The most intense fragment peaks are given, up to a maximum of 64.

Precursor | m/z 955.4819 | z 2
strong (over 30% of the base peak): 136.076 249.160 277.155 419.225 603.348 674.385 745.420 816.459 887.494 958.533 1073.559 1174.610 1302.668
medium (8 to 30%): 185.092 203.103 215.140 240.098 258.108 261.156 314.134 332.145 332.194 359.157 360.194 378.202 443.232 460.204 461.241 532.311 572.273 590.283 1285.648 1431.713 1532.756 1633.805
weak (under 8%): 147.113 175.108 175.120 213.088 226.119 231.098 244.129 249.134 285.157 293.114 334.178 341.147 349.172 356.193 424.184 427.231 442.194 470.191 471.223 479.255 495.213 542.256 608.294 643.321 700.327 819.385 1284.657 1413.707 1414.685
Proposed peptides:
* YITTEQTDAAAAAALSANK - 99%
PTMs: none; Elemental formula: C81H132N22O31; Calculated monoisotopic mass: 1908.9429 Da; Bonds covered: 17 of 18; Observed mass: 1908.949 Da
Peaks accounted for: a2 = 249.160, b2 = 277.155, y13 = 1174.610, y4 = 419.225, imm. Y = 136.076, y9 = 816.459, y12 = 1073.559, y14 = 1302.668, y6 = 603.348, y10 = 887.494, y8 = 745.420, y11 = 958.533, y7 = 674.385, int. TT-H2O = 185.092, y5 = 532.311, y15 = 1431.713, int. TTE-H2O = 314.134, y16 = 1532.756, y2 = 261.156, y14-NH3 = 1285.648, y17 = 1633.805, b3 = 378.202, b4-H2O = 461.241, int. TT = 203.103, y3 = 332.194, b3-H2O = 360.194, int. TEQ = 359.157, int. TTEQ = 460.204, int. EQ = 258.108, b5-H2O = 590.283, int. TTE = 332.145, int. EQ-H2O = 240.098, int. IT = 215.140, y1 = 147.113, int. TT-CO = 175.108, int. TE = 231.098, int. TEQ-H2O = 341.147, y14-NH3++ = 643.321, int. AAAA = 285.157, y15-H2O = 1413.707, y15-NH3 = 1414.685, b7-H2O = 819.385, b4 = 479.255, b5 = 608.294, int. TE-H2O = 213.088, y2-NH3 = 244.129, y14-H2O = 1284.657

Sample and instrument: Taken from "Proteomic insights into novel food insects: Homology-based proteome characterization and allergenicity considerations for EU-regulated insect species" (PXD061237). Sample details: material: dried whole insect powder. Digestion: trypsin. Spectrometer: Q Exactive HF.